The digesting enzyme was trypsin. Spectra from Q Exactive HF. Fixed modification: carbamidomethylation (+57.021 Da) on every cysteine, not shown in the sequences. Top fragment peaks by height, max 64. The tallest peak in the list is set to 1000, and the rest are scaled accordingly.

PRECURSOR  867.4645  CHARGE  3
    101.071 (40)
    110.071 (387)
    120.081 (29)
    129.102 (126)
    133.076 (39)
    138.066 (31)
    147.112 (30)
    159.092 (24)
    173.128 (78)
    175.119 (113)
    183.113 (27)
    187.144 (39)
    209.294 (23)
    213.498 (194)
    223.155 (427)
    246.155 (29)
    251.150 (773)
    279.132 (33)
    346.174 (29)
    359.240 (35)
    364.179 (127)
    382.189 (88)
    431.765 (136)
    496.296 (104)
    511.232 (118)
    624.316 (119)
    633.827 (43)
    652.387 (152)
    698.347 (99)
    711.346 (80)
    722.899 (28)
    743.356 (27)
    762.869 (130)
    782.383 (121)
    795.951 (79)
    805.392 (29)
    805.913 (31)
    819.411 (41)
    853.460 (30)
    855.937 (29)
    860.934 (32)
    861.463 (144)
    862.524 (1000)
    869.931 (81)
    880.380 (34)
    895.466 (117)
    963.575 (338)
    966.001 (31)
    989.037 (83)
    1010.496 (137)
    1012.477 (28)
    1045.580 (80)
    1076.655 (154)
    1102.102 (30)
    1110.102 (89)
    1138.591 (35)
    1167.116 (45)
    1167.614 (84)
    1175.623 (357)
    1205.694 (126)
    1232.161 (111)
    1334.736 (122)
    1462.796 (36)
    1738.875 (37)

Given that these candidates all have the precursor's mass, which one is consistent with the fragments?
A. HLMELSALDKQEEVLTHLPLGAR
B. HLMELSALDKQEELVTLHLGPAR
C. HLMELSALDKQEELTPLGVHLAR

Best fit: C
Matching b and y ions: 25 for A, 27 for B and 34 for C.

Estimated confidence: 99%
Ions assigned:
imm. Q: 101.071
imm. H: 110.071
y1: 175.119
a2: 223.155
y2: 246.155
b2: 251.150
y3: 359.240
b3-H2O: 364.179
b3: 382.189
y8++: 431.765
y4: 496.296
b4: 511.232
b5: 624.316
b11++: 633.827
y6: 652.387
b12++: 698.347
b6: 711.346
y13-H2O++: 722.899
b13++: 762.869
b7: 782.383
y14++: 795.951
b14++: 819.411
y15++: 853.460
b15-H2O++: 860.934
parent-H2O+++: 861.463
y8: 862.524
b15++: 869.931
b8: 895.466
y9: 963.575
b17-H2O++: 966.001
y18++: 989.037
b9: 1010.496
y19++: 1045.580
y10: 1076.655
y20++: 1110.102
b10: 1138.591
y21-NH3++: 1167.116
y21-NH3++ iso1: 1167.614
y21++: 1175.623
y11: 1205.694
y22++: 1232.161
y12: 1334.736
y13: 1462.796
b15: 1738.875